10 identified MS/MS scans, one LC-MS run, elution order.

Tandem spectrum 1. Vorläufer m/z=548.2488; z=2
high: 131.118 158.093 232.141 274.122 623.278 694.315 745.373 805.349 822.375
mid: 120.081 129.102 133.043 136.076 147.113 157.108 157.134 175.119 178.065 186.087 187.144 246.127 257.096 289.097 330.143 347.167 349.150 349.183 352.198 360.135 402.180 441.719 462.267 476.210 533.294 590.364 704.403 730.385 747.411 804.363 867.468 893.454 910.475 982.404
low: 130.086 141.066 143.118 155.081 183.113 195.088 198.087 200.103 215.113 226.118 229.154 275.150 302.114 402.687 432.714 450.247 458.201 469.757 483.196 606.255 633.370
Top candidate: LC(+57.02)QAFEN(+0.98)GR
Match confidence: 99%
Close rivals: nothing close
Labelled peaks: {"F immonium": 120.081, "C(cam) immonium": 133.043, "y1-H2O": 157.108, "y1-NH3": 158.093, "y1": 175.119, "int QA": 200.103, "y2-NH3": 215.113, "y2": 232.141, "a2": 246.127, "b2": 274.122, "int C(+57.02)Q": 289.097, "y3-NH3": 330.143, "y3": 347.167, "int C(+57.02)QA": 360.135, "b3": 402.180, "y7-H2O^2+": 402.687, "y4-H2O": 458.201, "y4": 476.210, "y8-NH3^2+": 483.196, "y5-NH3": 606.255, "y5": 623.278, "y6": 694.315, "y7-H2O": 804.363, "y7-NH3": 805.349, "y7": 822.375, "y8": 982.404}

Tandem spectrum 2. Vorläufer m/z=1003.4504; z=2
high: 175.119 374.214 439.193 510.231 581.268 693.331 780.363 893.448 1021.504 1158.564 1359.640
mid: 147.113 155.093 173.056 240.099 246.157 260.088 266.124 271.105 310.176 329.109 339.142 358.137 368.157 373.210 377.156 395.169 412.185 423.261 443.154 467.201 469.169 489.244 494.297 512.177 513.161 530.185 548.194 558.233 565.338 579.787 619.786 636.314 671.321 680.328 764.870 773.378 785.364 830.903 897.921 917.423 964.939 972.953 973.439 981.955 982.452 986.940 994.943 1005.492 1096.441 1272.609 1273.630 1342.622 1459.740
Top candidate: (+43.01)-ESSNSVSNHQLSGFDQAR
Match confidence: 99%
Close rivals: nothing close
Labelled peaks: {"b1": 173.056, "y1": 175.119, "y2": 246.157, "b2": 260.088, "int HQ": 266.124, "b3-H2O": 329.109, "int SNH": 339.142, "y3": 374.214, "b4-H2O": 443.154, "int SNHQ": 467.201, "y4": 489.244, "b5-H2O": 530.185, "b5": 548.194, "y10^2+": 579.787, "y5": 636.314, "y12-H2O^2+": 671.321, "y12^2+": 680.328, "y6": 693.331, "y14^2+": 773.378, "y7": 780.363, "y8": 893.448, "y17^2+": 917.423, "prec-NH3^2+": 994.943, "y9": 1021.504, "y10": 1158.564, "y11": 1272.609, "y12-NH3": 1342.622, "y12": 1359.640}

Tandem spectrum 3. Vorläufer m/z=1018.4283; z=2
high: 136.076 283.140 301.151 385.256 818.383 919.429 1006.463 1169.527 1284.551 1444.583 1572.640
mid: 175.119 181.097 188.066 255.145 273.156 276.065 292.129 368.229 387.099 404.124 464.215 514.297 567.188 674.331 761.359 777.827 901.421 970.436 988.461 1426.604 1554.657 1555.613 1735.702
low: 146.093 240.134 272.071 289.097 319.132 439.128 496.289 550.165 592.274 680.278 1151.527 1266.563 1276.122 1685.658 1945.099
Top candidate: (+43.01)-GSLYQC(+57.02)DYSTGSC(+57.02)EPIR
Match confidence: 99%
Close rivals: nothing close
Labelled peaks: {"Y immonium": 136.076, "y1": 175.119, "b2": 188.066, "a3": 273.156, "int C(+57.02)D": 276.065, "b3-H2O": 283.140, "int QC(+57.02)": 289.097, "int YQ": 292.129, "b3": 301.151, "y3-NH3": 368.229, "y3": 385.256, "int QC(+57.02)D": 404.124, "int C(+57.02)DY": 439.128, "b4": 464.215, "y4-H2O": 496.289, "y4": 514.297, "int YQC(+57.02)D": 567.188, "b5": 592.274, "y5": 674.331, "y6": 761.359, "y13-H2O^2+": 777.827, "y7": 818.383, "y8-H2O": 901.421, "y8": 919.429, "y9-H2O": 988.461, "y9": 1006.463, "y10": 1169.527, "y11": 1284.551, "y12": 1444.583, "y13-NH3": 1555.613, "y13": 1572.640, "y14": 1735.702}

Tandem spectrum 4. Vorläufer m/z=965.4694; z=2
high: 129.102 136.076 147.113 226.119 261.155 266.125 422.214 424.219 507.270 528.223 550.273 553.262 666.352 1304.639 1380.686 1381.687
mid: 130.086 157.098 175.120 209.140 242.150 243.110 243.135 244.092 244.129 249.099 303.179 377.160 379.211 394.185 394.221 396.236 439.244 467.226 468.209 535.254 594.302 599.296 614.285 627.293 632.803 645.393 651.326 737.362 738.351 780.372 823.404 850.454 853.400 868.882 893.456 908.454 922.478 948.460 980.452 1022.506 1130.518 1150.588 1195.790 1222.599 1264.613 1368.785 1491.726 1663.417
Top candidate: (+43.01)-LQHQTELENQLEYNK
Match confidence: 99%
Close rivals: nothing close
Labelled peaks: {"a1": 129.102, "y1-NH3": 130.086, "Y immonium": 136.076, "y1": 147.113, "b1": 157.098, "int QL": 242.150, "int NQ": 243.110, "int EL": 243.135, "int EN": 244.092, "y2-NH3": 244.129, "y2": 261.155, "int QH": 266.125, "int QHQ": 394.185, "a3": 394.221, "b3": 422.214, "y3": 424.219, "y4-H2O": 535.254, "b4": 550.273, "y4": 553.262, "b10^2+": 632.803, "b5": 651.326, "y5": 666.352, "b6": 780.372, "y13^2+": 823.404, "b7": 893.456, "y7": 908.454, "b8": 1022.506, "y9": 1150.588, "b10": 1264.613, "y11": 1380.686, "y11 iso1": 1381.687, "y12-NH3": 1491.726}

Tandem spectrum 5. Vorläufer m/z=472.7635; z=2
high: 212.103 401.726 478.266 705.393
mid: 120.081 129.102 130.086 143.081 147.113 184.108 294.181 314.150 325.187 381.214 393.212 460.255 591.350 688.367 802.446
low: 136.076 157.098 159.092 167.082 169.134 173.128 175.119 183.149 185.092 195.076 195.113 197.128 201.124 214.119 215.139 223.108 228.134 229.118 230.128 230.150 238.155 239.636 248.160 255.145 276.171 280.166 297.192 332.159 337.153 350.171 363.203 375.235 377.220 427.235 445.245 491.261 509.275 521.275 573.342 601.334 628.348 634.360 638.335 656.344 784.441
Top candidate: (+43.01)-VPNLPSFK
Match confidence: 99%
Close rivals: nothing close
Labelled peaks: {"F immonium": 120.081, "y1-H2O": 129.102, "y1-NH3": 130.086, "b1": 143.081, "y1": 147.113, "int PS-CO": 157.098, "int PS-H2O": 167.082, "int PN-CO": 184.108, "int PS": 185.092, "int PN": 212.103, "int NL": 228.134, "y4^2+": 239.636, "y2-H2O": 276.171, "y2": 294.181, "int PSF-H2O": 314.150, "int PNL": 325.187, "int PSF": 332.159, "b3-NH3": 337.153, "y3-H2O": 363.203, "y3": 381.214, "y7-NH3^2+": 393.212, "y7^2+": 401.726, "int LPSF": 445.245, "y4-H2O": 460.255, "y4": 478.266, "int PNLPS": 509.275, "y5-H2O": 573.342, "y5": 591.350, "int PNLPSF": 656.344, "y6-NH3": 688.367, "y6": 705.393, "y7-H2O": 784.441, "y7": 802.446}

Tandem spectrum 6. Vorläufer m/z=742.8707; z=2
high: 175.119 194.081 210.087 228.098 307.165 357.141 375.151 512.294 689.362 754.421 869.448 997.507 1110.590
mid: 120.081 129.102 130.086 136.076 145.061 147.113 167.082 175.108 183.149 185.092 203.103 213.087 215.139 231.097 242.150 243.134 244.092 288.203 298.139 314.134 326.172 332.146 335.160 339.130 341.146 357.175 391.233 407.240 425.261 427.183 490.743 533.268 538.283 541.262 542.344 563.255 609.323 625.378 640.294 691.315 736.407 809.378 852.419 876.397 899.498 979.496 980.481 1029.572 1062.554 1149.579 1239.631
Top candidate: (+43.01)-TTELQDELSHLR
Match confidence: 99%
Close rivals: nothing close
Labelled peaks: {"b1": 145.061, "y1": 175.119, "int TE-CO": 203.103, "int TE-H2O": 213.087, "int EL-CO": 215.139, "b2-H2O": 228.098, "int TE": 231.097, "int LQ": 242.150, "int EL": 243.134, "int QD": 244.092, "y2": 288.203, "b3-H2O": 357.141, "int LQD": 357.175, "b3": 375.151, "y3": 425.261, "y8-NH3^2+": 490.743, "y4": 512.294, "y5": 625.378, "y6-H2O": 736.407, "y6": 754.421, "y7-NH3": 852.419, "y7": 869.448, "y8-H2O": 979.496, "y8-NH3": 980.481, "y8": 997.507, "y9": 1110.590, "y10": 1239.631}

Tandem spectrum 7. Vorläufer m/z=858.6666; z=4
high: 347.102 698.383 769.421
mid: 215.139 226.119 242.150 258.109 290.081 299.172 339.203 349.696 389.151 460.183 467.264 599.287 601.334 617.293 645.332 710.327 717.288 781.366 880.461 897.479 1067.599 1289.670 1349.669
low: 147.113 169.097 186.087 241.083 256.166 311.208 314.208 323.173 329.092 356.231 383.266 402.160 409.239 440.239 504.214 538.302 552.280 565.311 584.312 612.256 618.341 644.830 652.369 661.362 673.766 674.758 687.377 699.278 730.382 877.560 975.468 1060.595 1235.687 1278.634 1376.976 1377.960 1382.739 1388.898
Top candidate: (+43.01)-DMGLQEMAGQLQAATHQGSGAAPAGIQAPPQSAAK
Match confidence: 90%
Close rivals: nothing close
Labelled peaks: {"y1": 147.113, "int AP": 169.097, "int GQ": 186.087, "int PQ": 226.119, "int LQ": 242.150, "int QE": 258.109, "b2": 290.081, "int GLQ": 299.172, "int PPQ": 323.173, "b3-H2O": 329.092, "int PAGI": 339.203, "b3": 347.102, "y7^2+": 349.696, "int QEM": 389.151, "y9-H2O^2+": 440.239, "b4": 460.183, "int PAGIQ": 467.264, "int PAGIQA": 538.302, "int PPQSAA": 552.280, "y6": 601.334, "y13^2+": 618.341, "y7": 698.383, "b6-H2O": 699.278, "b6": 717.288, "y8": 769.421, "y9-NH3": 880.461, "y9": 897.479, "y13": 1235.687, "y29-NH3^2+": 1349.669}

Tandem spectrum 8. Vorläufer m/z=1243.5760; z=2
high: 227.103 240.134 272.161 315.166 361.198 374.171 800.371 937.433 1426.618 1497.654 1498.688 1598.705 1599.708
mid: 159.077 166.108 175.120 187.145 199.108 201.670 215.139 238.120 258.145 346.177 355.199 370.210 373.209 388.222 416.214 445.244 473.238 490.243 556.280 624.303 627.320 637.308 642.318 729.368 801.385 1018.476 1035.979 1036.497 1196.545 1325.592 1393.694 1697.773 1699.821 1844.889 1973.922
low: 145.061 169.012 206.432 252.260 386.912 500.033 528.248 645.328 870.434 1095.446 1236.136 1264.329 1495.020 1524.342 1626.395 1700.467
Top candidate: (+43.01)-TLGTPEFVTATEC(+57.02)VHYFEWR
Match confidence: 99%
Close rivals: nothing close
Labelled peaks: {"b1": 145.061, "int GT": 159.077, "y1": 175.120, "int TP": 199.108, "int PE": 227.103, "b2-H2O": 240.134, "b2": 258.145, "int LGT": 272.161, "b3": 315.166, "y2": 361.198, "int VTAT": 373.209, "int PEF": 374.171, "a4": 388.222, "b4": 416.214, "int PEFV": 473.238, "y3": 490.243, "b6-H2O": 624.303, "y4": 637.308, "b6": 642.318, "int PEFVTA": 645.328, "y5": 800.371, "b8-H2O": 870.434, "y6": 937.433, "y7-H2O": 1018.476, "y16^2+": 1035.979, "y7": 1036.497, "y8": 1196.545, "y9": 1325.592, "y10": 1426.618, "y11": 1497.654, "y12": 1598.705, "y12 iso1": 1599.708, "y13": 1697.773, "y15": 1973.922}

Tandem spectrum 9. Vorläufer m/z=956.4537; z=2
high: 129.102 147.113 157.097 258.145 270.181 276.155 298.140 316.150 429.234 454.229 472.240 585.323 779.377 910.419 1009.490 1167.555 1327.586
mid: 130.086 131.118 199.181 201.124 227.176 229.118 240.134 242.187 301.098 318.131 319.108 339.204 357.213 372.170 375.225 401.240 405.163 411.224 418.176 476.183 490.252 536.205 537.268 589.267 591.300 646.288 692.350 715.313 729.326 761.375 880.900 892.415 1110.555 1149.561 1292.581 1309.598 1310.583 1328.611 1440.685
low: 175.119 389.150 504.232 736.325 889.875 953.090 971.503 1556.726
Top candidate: (+43.01)-LLSDLC(+57.02)GTVMSTTDVEK
Match confidence: 99%
Close rivals: nothing close
Labelled peaks: {"a1": 129.102, "y1-NH3": 130.086, "y1": 147.113, "b1": 157.097, "int LS": 201.124, "int DL": 229.118, "a2": 242.187, "y2-H2O": 258.145, "b2": 270.181, "y2": 276.155, "int LSD-H2O": 298.140, "int C(+57.02)GT-H2O": 301.098, "int LSD": 316.150, "int TTD": 318.131, "int C(+57.02)GT": 319.108, "b3-H2O": 339.204, "b3": 357.213, "y3": 375.225, "int DLC(+57.02)": 389.150, "int STTD": 405.163, "int C(+57.02)GTV": 418.176, "int LSDL": 429.234, "b4-H2O": 454.229, "b4": 472.240, "int SDLC(+57.02)": 476.183, "y4": 490.252, "b5": 585.323, "y5": 591.300, "y6": 692.350, "y7-H2O": 761.375, "y7": 779.377, "y8-H2O": 892.415, "y8": 910.419, "y9": 1009.490, "y11": 1167.555, "y12": 1327.586, "y13": 1440.685}

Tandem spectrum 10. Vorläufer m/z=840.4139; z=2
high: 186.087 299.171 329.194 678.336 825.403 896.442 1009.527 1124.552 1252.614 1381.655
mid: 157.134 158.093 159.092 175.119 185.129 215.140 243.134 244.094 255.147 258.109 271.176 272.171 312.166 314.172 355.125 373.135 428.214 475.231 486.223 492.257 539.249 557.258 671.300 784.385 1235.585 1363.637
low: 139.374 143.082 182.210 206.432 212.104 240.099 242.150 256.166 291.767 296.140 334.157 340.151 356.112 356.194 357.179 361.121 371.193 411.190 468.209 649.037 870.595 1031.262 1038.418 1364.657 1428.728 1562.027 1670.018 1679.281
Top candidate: (+43.01)-AALEQDLAFWYGPR
Match confidence: 99%
Close rivals: nothing close
Labelled peaks: {"int AL-CO": 157.134, "a2": 158.093, "W immonium": 159.092, "y1": 175.119, "int AL": 185.129, "b2": 186.087, "int LE-CO": 215.140, "int EQ-H2O": 240.099, "int LE": 243.134, "int QD": 244.094, "y2-NH3": 255.147, "int EQ": 258.109, "a3": 271.176, "y2": 272.171, "b3": 299.171, "y3-NH3": 312.166, "int ALE": 314.172, "y3": 329.194, "int FW": 334.157, "int EQD-H2O": 355.125, "int QDL": 357.179, "int LEQ": 371.193, "int EQD": 373.135, "b4": 428.214, "y4-NH3": 475.231, "int LEQD": 486.223, "y4": 492.257, "b5-NH3": 539.249, "b6": 671.300, "y5": 678.336, "b7": 784.385, "y6": 825.403, "y7": 896.442, "y8": 1009.527, "y9": 1124.552, "y10-NH3": 1235.585, "y10": 1252.614, "y11-H2O": 1363.637, "y11": 1381.655}

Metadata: Sample from Homo sapiens. Sample details: clinical group: histologically normal; time: adult; material: monocytes; extract: basic reversed-phase peptide fractionation; method: basic reversed-phase fractionation, LTQ Orbitrap Elite; fraction: 23. Proteins were cut into peptides with trypsin. Peptides were fragmented with HCD.